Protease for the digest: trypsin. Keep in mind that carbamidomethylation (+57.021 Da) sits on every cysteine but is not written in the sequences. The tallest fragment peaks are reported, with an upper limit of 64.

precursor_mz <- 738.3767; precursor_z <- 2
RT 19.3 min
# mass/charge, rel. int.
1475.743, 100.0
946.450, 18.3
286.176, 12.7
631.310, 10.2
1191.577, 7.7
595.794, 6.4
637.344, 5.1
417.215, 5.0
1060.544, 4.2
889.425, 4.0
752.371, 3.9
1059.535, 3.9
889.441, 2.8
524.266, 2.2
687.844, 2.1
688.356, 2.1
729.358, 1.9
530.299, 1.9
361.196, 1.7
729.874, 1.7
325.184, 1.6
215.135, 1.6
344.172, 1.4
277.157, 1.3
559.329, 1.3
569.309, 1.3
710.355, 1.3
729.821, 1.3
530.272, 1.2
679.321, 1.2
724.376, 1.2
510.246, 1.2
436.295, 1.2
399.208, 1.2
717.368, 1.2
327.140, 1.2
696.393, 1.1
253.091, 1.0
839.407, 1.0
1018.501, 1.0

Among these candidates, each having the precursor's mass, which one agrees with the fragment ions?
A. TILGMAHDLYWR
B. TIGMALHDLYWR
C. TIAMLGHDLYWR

Answer: C

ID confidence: 99%
Peak identities: 1475.743 [p]; 946.450 [y7]; 286.176 [b3]; 631.310 [y10++]; 595.794 [y9++]; 637.344 [y4]; 417.215 [b4]; 1060.544 [y8 iso1]; 889.425 [y6]; 752.371 [y5]; 1059.535 [y8]; 524.266 [y3]; 687.844 [y11++]; 688.356 [y11++ iso1]; 729.358 [p-H2O++]; 530.299 [b5]; 361.196 [y2]; 729.874 [p-NH3++]; 215.135 [b2]; 344.172 [y2-NH3]; 277.157 [int(LY)]; 569.309 [b6-H2O]; 530.272 [y8++]; 724.376 [b7]; 399.208 [b4-H2O]; 696.393 [a7]; 253.091 [int(HD)]; 839.407 [b8]